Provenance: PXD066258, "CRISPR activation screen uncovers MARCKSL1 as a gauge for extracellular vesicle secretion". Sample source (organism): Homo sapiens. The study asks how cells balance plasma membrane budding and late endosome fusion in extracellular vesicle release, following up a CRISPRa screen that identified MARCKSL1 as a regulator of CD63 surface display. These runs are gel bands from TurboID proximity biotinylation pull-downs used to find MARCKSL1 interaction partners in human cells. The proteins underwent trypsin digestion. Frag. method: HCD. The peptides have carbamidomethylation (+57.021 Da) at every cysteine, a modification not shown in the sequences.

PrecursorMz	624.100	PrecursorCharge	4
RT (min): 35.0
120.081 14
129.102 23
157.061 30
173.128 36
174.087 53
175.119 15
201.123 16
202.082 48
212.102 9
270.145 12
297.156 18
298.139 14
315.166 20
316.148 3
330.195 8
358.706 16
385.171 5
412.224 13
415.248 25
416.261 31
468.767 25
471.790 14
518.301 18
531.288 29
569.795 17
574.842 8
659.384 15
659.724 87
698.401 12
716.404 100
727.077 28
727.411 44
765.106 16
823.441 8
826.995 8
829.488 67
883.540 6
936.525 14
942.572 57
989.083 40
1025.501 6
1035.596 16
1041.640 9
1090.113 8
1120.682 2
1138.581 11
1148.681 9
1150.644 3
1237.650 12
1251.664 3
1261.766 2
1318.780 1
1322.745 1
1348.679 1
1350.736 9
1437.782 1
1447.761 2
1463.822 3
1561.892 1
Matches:
1. NSLSDPNIDRINLVILGKDGLAR	confident
PTMs: none
Theoretical neutral mass: 2492.3711 Da
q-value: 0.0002
Protein: Rho GTPase-activating protein 35 (ARHGAP35, Q9NRY4)
Protein positions: 588-610
Residues the ladder does not order: N1-S2, S4-D5, P6-N7, D9-L13, G20-A22
Peak labels: 173.128 [internal SL-CO], 174.087 [a2], 175.119 [y1], 201.123 [internal SL], 202.082 [b2], 212.102 [internal PN], 297.156 [b3-H2O], 298.139 [b3-NH3], 315.166 [b3], 316.148 [internal LSD], 330.195 [y6^2], 358.706 [y7^2], 385.171 [b4-NH3], 415.248 [y8^2], 416.261 [y4], 471.790 [y9^2], 531.288 [y5], 659.384 [y6], 659.724 [y18^3], 698.401 [y7-H2O], 716.404 [y7], 727.077 [y20^3], 727.411 [y20^3 iso1], 826.995 [y15^2], 829.488 [y8], 883.540 [y16^2], 942.572 [y9], 989.083 [y18^2], 1041.640 [y10], 1090.113 [y20^2]